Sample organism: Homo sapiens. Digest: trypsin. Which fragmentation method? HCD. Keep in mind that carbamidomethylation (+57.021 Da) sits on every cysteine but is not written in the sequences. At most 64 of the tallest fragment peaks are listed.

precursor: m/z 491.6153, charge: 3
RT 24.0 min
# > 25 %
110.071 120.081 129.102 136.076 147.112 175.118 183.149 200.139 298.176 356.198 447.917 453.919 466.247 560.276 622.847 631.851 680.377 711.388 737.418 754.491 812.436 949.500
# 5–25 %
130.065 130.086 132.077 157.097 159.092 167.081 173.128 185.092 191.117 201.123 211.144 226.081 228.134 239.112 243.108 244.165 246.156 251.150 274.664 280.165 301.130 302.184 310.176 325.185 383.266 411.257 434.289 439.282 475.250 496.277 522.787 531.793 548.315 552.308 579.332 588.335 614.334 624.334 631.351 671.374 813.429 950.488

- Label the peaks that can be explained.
  711.388	y_6
110.071	immonium H
453.919	y_12+++
631.851	y_11++
356.198	y_6++
622.847	y_11-H2O++
680.377	y_12++
175.118	y_1
812.436	y_7
466.247	y_8-H2O++
949.500	y_8
183.149	a_2
298.176	b_3
671.374	y_12-H2O++
185.092	int. PS
239.112	int. HT
579.332	y_10-H2O++
531.793	y_9++
522.787	y_9-H2O++
614.334	y_5
251.150	int. LH
475.250	y_8++
173.128	int. SL-CO
280.165	b_3-H2O
211.144	b_2
411.257	b_4
588.335	y_10++
167.081	int. PS-H2O
548.315	int. PSLLH
157.097	int. PS-CO
201.123	int. SL
383.266	a_4

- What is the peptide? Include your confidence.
  LPSLLHTPSSHKR
Est. probability: 99%